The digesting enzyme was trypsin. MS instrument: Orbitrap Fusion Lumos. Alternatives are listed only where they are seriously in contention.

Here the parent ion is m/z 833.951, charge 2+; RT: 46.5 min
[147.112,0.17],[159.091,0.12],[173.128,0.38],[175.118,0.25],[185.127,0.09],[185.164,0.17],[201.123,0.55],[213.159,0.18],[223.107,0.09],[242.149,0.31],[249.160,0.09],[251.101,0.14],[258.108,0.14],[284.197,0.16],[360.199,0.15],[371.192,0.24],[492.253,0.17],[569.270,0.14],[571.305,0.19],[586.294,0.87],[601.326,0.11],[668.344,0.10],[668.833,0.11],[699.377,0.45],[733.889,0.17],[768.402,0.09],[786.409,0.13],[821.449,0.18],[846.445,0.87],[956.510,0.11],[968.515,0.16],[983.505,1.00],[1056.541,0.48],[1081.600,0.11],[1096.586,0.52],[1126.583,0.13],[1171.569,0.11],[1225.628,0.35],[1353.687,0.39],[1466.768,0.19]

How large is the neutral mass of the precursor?
1665.887 Da [(m/z − 1.00728) × 2].

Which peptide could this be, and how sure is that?
TVIQELHFLPEQGR - very high, 99%

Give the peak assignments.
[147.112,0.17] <none>,[159.091,0.12] <none>,[173.128,0.38] <a2>,[175.118,0.25] <y1>,[185.127,0.09] <none>,[185.164,0.17] <VI-CO internal>,[201.123,0.55] <b2>,[213.159,0.18] <VI internal>,[223.107,0.09] <none>,[242.149,0.31] <IQ internal>,[249.160,0.09] <none>,[251.101,0.14] <none>,[258.108,0.14] <QE internal>,[284.197,0.16] <none>,[360.199,0.15] <y3>,[371.192,0.24] <IQE internal>,[492.253,0.17] <y8²⁺>,[569.270,0.14] <y5-NH3>,[571.305,0.19] <b5>,[586.294,0.87] <y5>,[601.326,0.11] <none>,[668.344,0.10] <y11-H2O²⁺>,[668.833,0.11] <y11-NH3²⁺>,[699.377,0.45] <y6>,[733.889,0.17] <y12²⁺>,[768.402,0.09] <none>,[786.409,0.13] <none>,[821.449,0.18] <b7>,[846.445,0.87] <y7>,[956.510,0.11] <none>,[968.515,0.16] <b8>,[983.505,1.00] <y8>,[1056.541,0.48] <none>,[1081.600,0.11] <b9>,[1096.586,0.52] <y9>,[1126.583,0.13] <none>,[1171.569,0.11] <none>,[1225.628,0.35] <y10>,[1353.687,0.39] <y11>,[1466.768,0.19] <y12>